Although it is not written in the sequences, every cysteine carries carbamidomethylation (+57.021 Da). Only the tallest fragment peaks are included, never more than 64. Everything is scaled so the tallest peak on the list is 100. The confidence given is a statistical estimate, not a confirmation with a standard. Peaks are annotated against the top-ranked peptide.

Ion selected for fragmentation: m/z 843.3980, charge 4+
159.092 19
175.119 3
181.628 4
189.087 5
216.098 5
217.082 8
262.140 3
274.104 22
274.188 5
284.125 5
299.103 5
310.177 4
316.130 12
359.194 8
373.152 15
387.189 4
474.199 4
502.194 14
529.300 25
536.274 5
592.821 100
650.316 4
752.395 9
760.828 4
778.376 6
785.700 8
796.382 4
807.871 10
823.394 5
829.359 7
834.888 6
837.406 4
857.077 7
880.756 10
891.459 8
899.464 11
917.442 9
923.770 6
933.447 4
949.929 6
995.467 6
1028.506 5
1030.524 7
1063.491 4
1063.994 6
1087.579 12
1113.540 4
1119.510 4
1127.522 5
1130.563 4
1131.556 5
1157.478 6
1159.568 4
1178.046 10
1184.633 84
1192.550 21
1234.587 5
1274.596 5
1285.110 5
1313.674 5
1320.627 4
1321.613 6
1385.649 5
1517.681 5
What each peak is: 175.119 -> y1, 189.087 -> a2, 217.082 -> b2, 274.104 -> b3, 274.188 -> y2, 284.125 -> internal-PAD, 359.194 -> a4, 387.189 -> b4, 760.828 -> y13^2, 778.376 -> y6-H2O, 785.700 -> y20^3, 796.382 -> y6, 823.394 -> y21^3, 829.359 -> y14^2, 857.077 -> y22^3, 880.756 -> y23^3, 923.770 -> y24^3, 933.447 -> y7, 949.929 -> y16^2, 995.467 -> y26^3, 1063.491 -> y18^2, 1063.994 -> y18^2 isotope, 1119.510 -> y9, 1127.522 -> y19^2, 1178.046 -> y20^2, 1234.587 -> y21^2, 1285.110 -> y22^2, 1320.627 -> y23^2
Proposed sequence: SEGLSQEATLTQNILQHGCSPADHYETEVR
Confidence: 0.99
Close rivals: nothing close
PTMs: only the fixed ones; Elemental formula: C140H220N42O53S; Calculated monoisotopic mass: 3369.5532 Da; Bond coverage: 18 of 29; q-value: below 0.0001; Species: Cricetulus griseus; Precursor neutral mass: 3369.563 Da; Residues the ladder does not order: S1-E2, S5-Q6, N13-I14, L15-Q16, G18-P21, A22-D23, Y25-E28

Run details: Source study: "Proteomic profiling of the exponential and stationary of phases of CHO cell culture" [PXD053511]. Taxon: Cricetulus griseus. Conditions of this sample: strain: CHO-K1GS (non-antibody producing); material: cell pellet; medium: CD FortiCHO with 4 mM L-glutamine; treatment: cycloheximide before harvest; dose: 100 µg/ml for 5 min; time: 96 h (exponential phase). Cleavage enzyme: trypsin. Mass spectrometer Orbitrap Eclipse, fragmentation HCD.